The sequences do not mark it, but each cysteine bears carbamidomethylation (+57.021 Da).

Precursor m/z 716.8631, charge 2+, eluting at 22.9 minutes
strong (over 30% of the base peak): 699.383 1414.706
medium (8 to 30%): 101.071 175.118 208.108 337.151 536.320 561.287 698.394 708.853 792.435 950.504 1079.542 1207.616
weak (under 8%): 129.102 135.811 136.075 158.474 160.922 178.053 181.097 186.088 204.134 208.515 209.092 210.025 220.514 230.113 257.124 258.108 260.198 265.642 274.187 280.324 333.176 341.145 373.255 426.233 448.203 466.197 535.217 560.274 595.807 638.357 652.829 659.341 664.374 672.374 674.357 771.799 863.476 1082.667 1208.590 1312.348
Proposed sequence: QPQESAQQYVVR (99%)
Molecular formula: C61H97N19O21; Precursor error: +0.7 ppm; Cleavages seen: 11 of 11; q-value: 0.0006; Neutral mass: 1431.712 Da; Stretches of unproven order: none
Identified fragments:
a1	101.071
imm(Y)	136.075
y1	175.118
b2-H2O	208.108
b2-NH3	209.092
y2	274.187
b3-NH3	337.151
y3	373.255
b4-NH3	466.197
y4	536.320
y11 2+	652.829
y5	664.374
y6	792.435
y7	863.476
y8	950.504
y9	1079.542
y10	1207.616

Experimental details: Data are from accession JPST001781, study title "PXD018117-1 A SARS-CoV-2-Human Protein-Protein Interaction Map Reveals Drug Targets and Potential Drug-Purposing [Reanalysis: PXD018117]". Affinity-purification mass spectrometry was used to map physical interactions between 26 SARS-CoV-2 proteins, used as baits, and human host proteins in cultured human cells, to find druggable host factors. The peptides come from proteins digested with trypsin. The instrument in this experiment was Q Exactive Plus.